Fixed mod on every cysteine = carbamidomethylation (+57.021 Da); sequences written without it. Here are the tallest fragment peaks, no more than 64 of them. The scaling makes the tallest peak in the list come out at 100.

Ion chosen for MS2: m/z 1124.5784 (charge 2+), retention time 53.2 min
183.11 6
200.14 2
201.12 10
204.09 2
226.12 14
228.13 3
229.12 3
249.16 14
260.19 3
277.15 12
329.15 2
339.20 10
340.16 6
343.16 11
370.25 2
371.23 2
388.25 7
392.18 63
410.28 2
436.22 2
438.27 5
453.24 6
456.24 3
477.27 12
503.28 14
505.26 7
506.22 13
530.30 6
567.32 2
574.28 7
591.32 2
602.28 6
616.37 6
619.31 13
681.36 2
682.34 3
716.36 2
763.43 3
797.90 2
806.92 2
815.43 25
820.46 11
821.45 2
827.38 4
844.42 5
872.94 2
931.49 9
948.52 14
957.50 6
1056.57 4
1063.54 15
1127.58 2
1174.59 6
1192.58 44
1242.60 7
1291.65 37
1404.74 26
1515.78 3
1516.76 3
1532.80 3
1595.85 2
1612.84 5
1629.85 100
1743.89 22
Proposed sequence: LYDINPQLVEDQGFLDQLK
P(correct): 99%
Elemental formula: C102H158N24O33
Monoisotopic mass: 2247.1423 Da
Precursor mass error: -0.0 ppm
Cleavages seen: 16 of 18
Order taken from the database: L1-Y2, L18-K19
Identified fragments:
  1629.85 y14
  392.18 b3
  1192.58 y10
  1291.65 y11
  1404.74 y12
  815.43 y14++
  1743.89 y15
  1063.54 y9
  226.12 PQ internal
  948.52 y8
  503.28 y4
  249.16 a2
  619.31 b5
  277.15 b2
  477.27 a4
  343.16 DIN internal
  820.46 y7
  339.20 PQL internal
  201.12 DI-CO internal
  931.49 y8-NH3
  388.25 y3
  505.26 b4
  616.37 y5
  957.50 b8
  453.24 INPQ internal
  602.28 b5-NH3
  340.16 NPQ internal
  438.27 PQLV internal
  844.42 b7
  1056.57 b9
  763.43 y6
  682.34 PQLVED internal
  228.13 IN internal
  260.19 y2
  1532.80 y13
  229.12 DI internal
  716.36 b6
  591.32 a5
  567.32 PQLVE internal
  200.14 IN-CO internal
  806.92 y14-NH3++
  371.23 y3-NH3
  370.25 y3-H2O

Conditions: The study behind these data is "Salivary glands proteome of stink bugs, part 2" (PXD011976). Sample: Nezara viridula. Experimental condition: material: salivary glands; sex and stage: mature female; extract: soluble protein extract, trypsin digest. For digestion, trypsin was used. Measurements were performed with Q Exactive Plus as the instrument.